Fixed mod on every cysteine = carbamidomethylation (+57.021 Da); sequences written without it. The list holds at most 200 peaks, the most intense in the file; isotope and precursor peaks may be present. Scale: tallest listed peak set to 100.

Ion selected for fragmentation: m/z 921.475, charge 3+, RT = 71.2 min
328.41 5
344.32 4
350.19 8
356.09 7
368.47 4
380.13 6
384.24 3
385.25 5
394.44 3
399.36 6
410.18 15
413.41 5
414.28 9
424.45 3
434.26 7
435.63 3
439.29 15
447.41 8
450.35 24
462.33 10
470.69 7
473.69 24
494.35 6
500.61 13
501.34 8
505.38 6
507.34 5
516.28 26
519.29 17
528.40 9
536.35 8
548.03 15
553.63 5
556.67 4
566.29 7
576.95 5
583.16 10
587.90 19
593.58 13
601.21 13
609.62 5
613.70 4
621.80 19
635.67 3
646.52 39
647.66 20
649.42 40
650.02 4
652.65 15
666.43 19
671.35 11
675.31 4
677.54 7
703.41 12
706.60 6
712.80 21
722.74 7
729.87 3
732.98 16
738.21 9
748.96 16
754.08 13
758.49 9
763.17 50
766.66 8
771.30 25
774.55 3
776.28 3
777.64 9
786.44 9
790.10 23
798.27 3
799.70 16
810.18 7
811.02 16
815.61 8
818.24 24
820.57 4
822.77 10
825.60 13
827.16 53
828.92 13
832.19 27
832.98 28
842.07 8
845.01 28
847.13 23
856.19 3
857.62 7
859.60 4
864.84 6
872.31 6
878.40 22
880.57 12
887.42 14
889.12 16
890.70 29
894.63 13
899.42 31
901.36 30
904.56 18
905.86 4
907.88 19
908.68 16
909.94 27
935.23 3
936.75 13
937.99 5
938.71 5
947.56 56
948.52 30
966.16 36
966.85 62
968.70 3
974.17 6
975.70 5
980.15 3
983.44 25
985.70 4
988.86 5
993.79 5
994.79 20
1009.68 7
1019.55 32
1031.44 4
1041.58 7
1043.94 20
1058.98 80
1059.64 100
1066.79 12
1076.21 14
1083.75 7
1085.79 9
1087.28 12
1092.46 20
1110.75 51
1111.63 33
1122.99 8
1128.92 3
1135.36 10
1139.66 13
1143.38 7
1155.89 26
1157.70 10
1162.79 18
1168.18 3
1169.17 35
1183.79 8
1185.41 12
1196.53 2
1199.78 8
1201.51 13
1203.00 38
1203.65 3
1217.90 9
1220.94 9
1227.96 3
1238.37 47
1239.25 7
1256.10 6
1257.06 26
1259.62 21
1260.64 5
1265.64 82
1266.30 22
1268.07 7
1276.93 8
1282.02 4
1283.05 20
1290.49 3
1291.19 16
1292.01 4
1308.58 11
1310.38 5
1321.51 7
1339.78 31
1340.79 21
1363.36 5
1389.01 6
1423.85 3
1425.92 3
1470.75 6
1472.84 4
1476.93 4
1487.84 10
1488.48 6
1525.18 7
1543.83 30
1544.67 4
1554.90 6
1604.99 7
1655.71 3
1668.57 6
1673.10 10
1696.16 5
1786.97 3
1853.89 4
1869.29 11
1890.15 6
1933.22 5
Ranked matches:
#1 RAPNPIKISLEGFTGAYDGEPVSESK (prob. 99%)
Modifications: none
Formula: C122H192N32O41
Theoretical neutral mass: 2761.3923 Da
Share of listed intensity explained: 30%
Backbone bonds with an ion: 15 of 25
From protein: Invasion associated locus B family protein (HB770_12305, A0A2L1CYK9)
Position in protein: 162-187
Order not shown by the fragments: R1-N4, S9-E11, G15-A16, P21-V22, S23-K26
Peak identities: 450.35 (y4), 646.52 (y6 +PV), 947.56 (y9 +DGE), 1110.75 (y10 +Y), 1238.37 (y12 +GA), 1339.78 (y13 +T), 1543.83 (y15 +GF), 993.79 (y19^2), 1162.79 (y22^2 +PIK), 439.29 (b4), 536.35 (b5 +P), 649.42 (b6 +I), 777.64 (b7 +K), 890.70 (b8 +I), 1276.93 (b12), 1423.85 (b13 +F), 712.80 (b13^2), 763.17 (b14^2 +T), 827.16 (b16^2 +GA), 966.16 (b18^2 +YD), 994.79 (b19^2 +G), 1058.98 (b20^2 +E), 758.49 (y7-17), 754.08 (b14-18^2), 818.24 (b16-18^2), 647.66 (y6+i), 948.52 (y9+i), 1111.63 (y10+i), 1239.25 (y12+i), 1340.79 (y13+i), 1544.67 (y15+i)

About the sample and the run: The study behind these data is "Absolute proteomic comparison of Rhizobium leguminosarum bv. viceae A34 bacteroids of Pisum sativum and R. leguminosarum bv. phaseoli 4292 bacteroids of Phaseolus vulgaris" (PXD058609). The proteins underwent trypsin digestion. Recorded with CID fragmentation (instrument: LTQ Orbitrap). Expect fragment mass errors of up to 0.5 m/z.